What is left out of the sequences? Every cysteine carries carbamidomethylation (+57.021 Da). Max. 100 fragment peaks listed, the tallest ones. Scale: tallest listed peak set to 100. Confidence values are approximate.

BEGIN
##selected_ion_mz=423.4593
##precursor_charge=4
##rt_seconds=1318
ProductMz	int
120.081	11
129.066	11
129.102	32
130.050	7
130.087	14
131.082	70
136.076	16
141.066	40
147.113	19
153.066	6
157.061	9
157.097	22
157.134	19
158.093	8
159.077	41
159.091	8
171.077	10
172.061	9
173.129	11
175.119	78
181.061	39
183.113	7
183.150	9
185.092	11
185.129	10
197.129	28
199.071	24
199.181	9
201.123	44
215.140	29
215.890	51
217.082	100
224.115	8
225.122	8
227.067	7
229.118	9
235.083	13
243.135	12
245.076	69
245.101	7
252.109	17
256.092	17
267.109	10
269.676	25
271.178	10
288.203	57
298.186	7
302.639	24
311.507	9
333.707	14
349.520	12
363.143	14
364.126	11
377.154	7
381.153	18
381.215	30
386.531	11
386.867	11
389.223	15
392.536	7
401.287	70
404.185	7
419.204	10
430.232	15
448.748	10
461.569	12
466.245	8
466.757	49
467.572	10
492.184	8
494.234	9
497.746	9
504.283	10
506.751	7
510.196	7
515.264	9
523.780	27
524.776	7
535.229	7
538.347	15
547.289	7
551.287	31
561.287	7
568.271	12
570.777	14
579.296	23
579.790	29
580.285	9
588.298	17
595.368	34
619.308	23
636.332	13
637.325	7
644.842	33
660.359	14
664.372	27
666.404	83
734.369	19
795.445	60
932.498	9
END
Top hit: GTDELENHEAGHLLR [99%]
Modifications: none
Formula: C70H111N23O26
Theoretical neutral mass: 1689.8071 Da
Precursor mass error: +0.6 ppm
Matched intensity: 61%
Cleavages seen: 12 of 14
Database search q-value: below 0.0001
From protein: Glutathione synthetase (EmuJ_000700600, A0A068YBB2)
Location: 457-471
Species: Echinococcus multilocularis
Marked peaks: 175.119: y1; 288.203: y2; 401.287: y3; 538.347: y4; 269.676: y4²⁺; 595.368: y5; 298.186: y5²⁺; 666.404: y6; 333.707: y6²⁺; 795.445: y7; 932.498: y8; 466.757: y8²⁺; 311.507: y8³⁺; 523.780: y9²⁺; 349.520: y9³⁺; 588.298: y10²⁺; 392.536: y10³⁺; 644.842: y11²⁺; 430.232: y11³⁺; 159.077: b2; 158.093: y1-NH3; 271.178: y2-NH3; 389.223: y7-H2O²⁺; 515.264: y9-NH3²⁺; 579.296: y10-H2O²⁺; 579.790: y10-NH3²⁺; 636.332: y11-NH3²⁺; 141.066: b2-H2O; 256.092: b3-H2O; 131.082: a2; 419.204: parent-NH3⁴⁺; 129.066: AG internal; 199.071: TD-H2O internal; 215.140: EL-CO internal; 217.082: TD internal; 224.115: NH-CO internal; 225.122: EL-H2O internal; 227.067: DE-H2O internal; 243.135: EL internal; 245.076: DE internal; 252.109: NH internal; 267.109: HE internal; 363.143: ENH-H2O internal; 381.153: ENH internal; 494.234: LENH internal; 510.196: ENHE internal

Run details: Sample: Echinococcus multilocularis. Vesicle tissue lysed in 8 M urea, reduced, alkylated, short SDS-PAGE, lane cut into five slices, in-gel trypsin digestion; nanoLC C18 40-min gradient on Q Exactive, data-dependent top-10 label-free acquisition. Recorded for this sample: material: metacestode vesicle tissue; method: nanoLC C18, Q Exactive, data-dependent label-free. The protein sample was treated with trypsin for digestion. The fragments were produced by HCD.